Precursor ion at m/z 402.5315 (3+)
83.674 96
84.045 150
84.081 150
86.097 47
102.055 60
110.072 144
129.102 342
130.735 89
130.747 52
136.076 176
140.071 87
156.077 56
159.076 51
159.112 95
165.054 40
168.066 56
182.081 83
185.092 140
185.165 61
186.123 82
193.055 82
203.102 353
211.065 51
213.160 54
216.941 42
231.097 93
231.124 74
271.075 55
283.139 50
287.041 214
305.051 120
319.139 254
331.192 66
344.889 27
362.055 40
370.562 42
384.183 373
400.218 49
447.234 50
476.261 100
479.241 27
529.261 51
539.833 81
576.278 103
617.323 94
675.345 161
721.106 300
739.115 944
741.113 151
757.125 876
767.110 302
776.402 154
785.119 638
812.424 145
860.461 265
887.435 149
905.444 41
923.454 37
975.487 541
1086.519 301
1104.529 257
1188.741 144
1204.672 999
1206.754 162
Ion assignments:
m/z 182.081: y1
m/z 319.139: y2
m/z 447.234: y3
m/z 576.278: y4
m/z 675.345: y5
m/z 860.461: y7
m/z 975.487: y8
m/z 1104.529: y9
m/z 231.097: b2
m/z 479.241: y8-H2O^2+
m/z 1086.519: y9-H2O
m/z 203.102: a2
m/z 400.218: internal DGKV
m/z 84.045: imm. E-H2O
m/z 84.081: imm. K-NH3
m/z 102.055: imm. E
m/z 110.072: imm. H
m/z 136.076: imm. Y
Best candidate: TEDGKVEKHY
Estimated confidence: 99%
Next best: nothing close
Modifications: none; Calculated mass: 1204.5724 Da; Error: +0.2 ppm; Matched intensity: 29%; Cleavages seen: 8 of 9; Protein match: Vacuolar protein sorting-associated protein 26A (VPS26A, O75436); Location: 31-40; Organism: Homo sapiens

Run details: The biological source of the sample is Homo sapiens. The sample: material: leukemic blasts; clinical group: acute myeloid leukemia; extract: MHC class I peptides. These are peptides measured without any protease digest. The instrument was Q Exactive HF.